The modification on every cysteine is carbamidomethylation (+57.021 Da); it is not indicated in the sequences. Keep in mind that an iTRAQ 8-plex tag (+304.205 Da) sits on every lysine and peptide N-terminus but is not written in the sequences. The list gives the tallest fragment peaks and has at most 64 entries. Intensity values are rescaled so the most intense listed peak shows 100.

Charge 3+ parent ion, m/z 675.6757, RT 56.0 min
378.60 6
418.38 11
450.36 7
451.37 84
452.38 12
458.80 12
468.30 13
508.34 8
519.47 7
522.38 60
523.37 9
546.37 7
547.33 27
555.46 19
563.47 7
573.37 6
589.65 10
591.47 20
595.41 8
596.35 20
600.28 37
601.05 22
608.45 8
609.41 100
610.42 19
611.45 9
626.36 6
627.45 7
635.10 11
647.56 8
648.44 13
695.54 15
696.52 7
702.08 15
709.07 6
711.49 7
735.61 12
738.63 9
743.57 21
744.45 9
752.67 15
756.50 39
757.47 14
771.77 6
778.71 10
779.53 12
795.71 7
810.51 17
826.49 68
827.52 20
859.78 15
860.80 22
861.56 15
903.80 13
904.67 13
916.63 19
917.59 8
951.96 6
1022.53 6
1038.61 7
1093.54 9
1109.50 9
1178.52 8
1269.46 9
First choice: YQVDP[Oxidation]DACFSAK
Estimated probability: 55%
Close rivals: none
Neutral mass: 2024.005 Da
Ions assigned: 451.37 is y1; 452.38 is y1 iso1; 458.80 is y5++; 468.30 is b1; 522.38 is y2; 523.37 is y2 iso1; 546.37 is b7-H2O++; 555.46 is b7++; 596.35 is b2; 608.45 is y8++; 609.41 is y3; 610.42 is y3 iso1; 626.36 is b8-H2O++; 695.54 is b3; 696.52 is b3 iso1; 709.07 is b9++; 743.57 is b10-H2O++; 752.67 is b10++; 756.50 is y4; 757.47 is y4 iso1; 779.53 is y11++; 810.51 is b4; 916.63 is y5; 917.59 is y5 iso1; 1038.61 is b6; 1109.50 is b7

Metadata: The sample derives from Rattus rattus. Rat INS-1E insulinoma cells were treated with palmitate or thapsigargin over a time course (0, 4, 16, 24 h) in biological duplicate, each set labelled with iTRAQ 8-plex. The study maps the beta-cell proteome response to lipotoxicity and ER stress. Protease for the digest: trypsin. Instrument and fragmentation method: LTQ Orbitrap Velos, CID. Expect fragment mass errors of up to 0.5 m/z.